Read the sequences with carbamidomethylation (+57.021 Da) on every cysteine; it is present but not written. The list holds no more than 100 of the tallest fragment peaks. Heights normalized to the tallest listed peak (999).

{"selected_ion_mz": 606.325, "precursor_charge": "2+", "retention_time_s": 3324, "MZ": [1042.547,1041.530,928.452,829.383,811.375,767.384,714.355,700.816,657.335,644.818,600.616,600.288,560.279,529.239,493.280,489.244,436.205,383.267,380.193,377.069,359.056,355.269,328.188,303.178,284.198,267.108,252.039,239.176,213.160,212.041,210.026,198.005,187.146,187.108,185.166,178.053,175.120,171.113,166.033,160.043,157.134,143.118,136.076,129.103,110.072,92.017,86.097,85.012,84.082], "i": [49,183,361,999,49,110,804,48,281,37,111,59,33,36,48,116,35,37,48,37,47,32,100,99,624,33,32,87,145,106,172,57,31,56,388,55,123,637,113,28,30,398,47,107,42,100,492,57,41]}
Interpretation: AVLVDGPAGEQR
ID confidence: 0.99
Modified residues: none; Explained intensity: 76%; Cleavages seen: 9 of 11; Residues whose order the peaks leave open: A1-V2, G9-E10
Fragment annotation: 86.097 -> immonium L/I; 143.118 -> a2; 171.113 -> b2; 175.120 -> y1; 185.166 -> int(VL-CO); 213.160 -> int(VL); 284.198 -> b3; 303.178 -> y2; 328.188 -> int(LVD); 355.269 -> a4; 383.267 -> b4; 489.244 -> y4; 560.279 -> y5; 657.335 -> y6; 714.355 -> y7; 811.375 -> y8-H2O; 829.383 -> y8; 928.452 -> y9; 1041.530 -> y10

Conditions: The sample is from Pseudomonas aeruginosa PAO1. The study asks how Pseudomonas aeruginosa changes its proteome when it senses siderophores made by other microbes (xenosiderophores). PAO1 was grown under iron starvation with or without different xenosiderophores, and cell lysates were analysed by shotgun proteomics in biological triplicates. The sample: strain: PAO1; material: cell lysate; medium: iron-starvation medium. The protein sample was treated with trypsin for digestion. Instrument for these spectra: Q Exactive.